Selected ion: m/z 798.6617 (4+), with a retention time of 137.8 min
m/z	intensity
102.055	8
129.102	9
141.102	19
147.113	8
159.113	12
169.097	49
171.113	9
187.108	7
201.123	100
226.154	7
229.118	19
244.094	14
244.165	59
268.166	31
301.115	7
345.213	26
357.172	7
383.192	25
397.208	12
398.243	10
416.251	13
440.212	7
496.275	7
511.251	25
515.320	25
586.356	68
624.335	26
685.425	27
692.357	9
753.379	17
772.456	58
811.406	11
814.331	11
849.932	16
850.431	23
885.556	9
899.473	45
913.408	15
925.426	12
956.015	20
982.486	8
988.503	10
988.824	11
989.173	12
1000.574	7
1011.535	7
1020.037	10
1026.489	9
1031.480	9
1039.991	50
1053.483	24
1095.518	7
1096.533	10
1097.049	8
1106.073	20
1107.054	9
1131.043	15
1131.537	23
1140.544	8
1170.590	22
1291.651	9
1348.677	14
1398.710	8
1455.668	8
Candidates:
#1 DIPAVN[+0.9840]GAIEGDQIVYRDYTDISVAVATPK [tentative]
#2 DIPAVNGAIEGDQIVYRDYTDISVAVATPK at M+1 [doubtful]
Observed mass: 3190.618 Da
Fragment assignments for the leading candidate:
ion	m/z
imm. E	102.06
y(1)-H2O	129.10
int PA-CO	141.10
y(1)	147.11
int SV-CO	159.11
int PA	169.10
int AV	171.11
int SV	187.11
a(2)	201.12
y(2)-H2O	226.15
b(2)	229.12
int DQ	244.09
y(2)	244.17
int PAV	268.17
int GDQ	301.12
y(3)	345.21
int PAVN[+0.9840]	383.19
b(4)	397.21
y(4)-H2O	398.24
y(4)	416.25
int PAVN[+0.9840]G	440.21
b(5)	496.28
int PAVN[+0.9840]GA	511.25
y(5)	515.32
y(6)	586.36
y(12)-NH3++	624.34
y(7)	685.43
y(8)	772.46
y(15)++	849.93
y(15)++ 13C	850.43
y(16)++	899.47
y(17)++	956.02
y(28)+++	988.50
y(10)	1000.57
y(18)-NH3++	1011.54
y(18)++	1020.04
b(20)++	1096.53
y(20)++	1106.07
y(21)++	1170.59
y(25)++	1348.68

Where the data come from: Material from Saccharomyces cerevisiae was analysed. Recorded for this sample: material: mitochondria. Cleavage enzyme: trypsin. The instrument in this experiment was Orbitrap Exploris 480.